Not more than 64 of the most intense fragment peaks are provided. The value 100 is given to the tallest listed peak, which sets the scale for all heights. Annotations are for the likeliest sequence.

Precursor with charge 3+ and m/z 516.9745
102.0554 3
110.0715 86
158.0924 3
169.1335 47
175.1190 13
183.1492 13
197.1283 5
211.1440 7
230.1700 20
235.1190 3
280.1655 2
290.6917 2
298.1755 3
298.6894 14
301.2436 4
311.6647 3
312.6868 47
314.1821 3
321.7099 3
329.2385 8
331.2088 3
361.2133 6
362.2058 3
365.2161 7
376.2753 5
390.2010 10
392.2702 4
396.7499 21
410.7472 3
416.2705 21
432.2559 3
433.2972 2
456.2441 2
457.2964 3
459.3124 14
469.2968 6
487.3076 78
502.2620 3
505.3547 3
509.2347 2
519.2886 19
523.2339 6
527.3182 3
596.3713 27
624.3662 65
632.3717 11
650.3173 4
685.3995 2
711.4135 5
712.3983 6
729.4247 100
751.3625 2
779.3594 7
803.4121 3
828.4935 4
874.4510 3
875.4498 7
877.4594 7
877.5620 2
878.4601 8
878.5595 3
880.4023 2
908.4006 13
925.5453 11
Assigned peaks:
175.1190	y(1)+ +R
331.2088	y(3)+ +GV
432.2559	y(4)+ +T
519.2886	y(5)+ +S
632.3717	y(6)+ +L
729.4247	y(7)+ +P
365.2161	y(7)++
828.4935	y(8)+ +V
925.5453	y(9)+ +P
329.2385	b(1)+ +(+229.16)-V
416.2705	b(2)+ +S
487.3076	b(3)+ +A
624.3662	b(4)+ +H
312.6868	b(4)++
361.2133	b(5)++ +P
410.7472	b(6)++ +V
158.0924	y(1)-NH3+
314.1821	y(3)-NH3+
502.2620	y(5)-NH3+
711.4135	y(7)-H2O+
712.3983	y(7)-NH3+
469.2968	b(3)-H2O+
301.2436	a(1)+
459.3124	a(3)+
596.3713	a(4)+
169.1335	int(PV-CO)
183.1492	int(PL-CO)
197.1283	int(PV)
211.1440	int(PL)
235.1190	int(HP)
280.1655	int(PLS-H2O)
298.1755	int(PLS)
456.2441	int(PLSTG)
110.0715	immonium H
230.1700	whole tag
Candidate: (+229.16)-VSAHPVPLSTGVR
Certainty: confident, 99%
Not ruled out: none close
Mods: a TMT 6/10/11-plex tag on the N-terminus | Cleavages seen: 11 of 12 | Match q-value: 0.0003 | Source protein: N-myc (and STAT) interactor (Nmi, A0ABK0L347) | Residues: 133-145 | Taxon: Rattus norvegicus | Observed mass: 1547.902 Da | Stretches of unproven order: G11-V12

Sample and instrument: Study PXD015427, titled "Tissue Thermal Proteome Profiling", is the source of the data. This one is from Rattus norvegicus. Digested with trypsin. For these measurements the instrument was Q Exactive and fragmentation was done by HCD.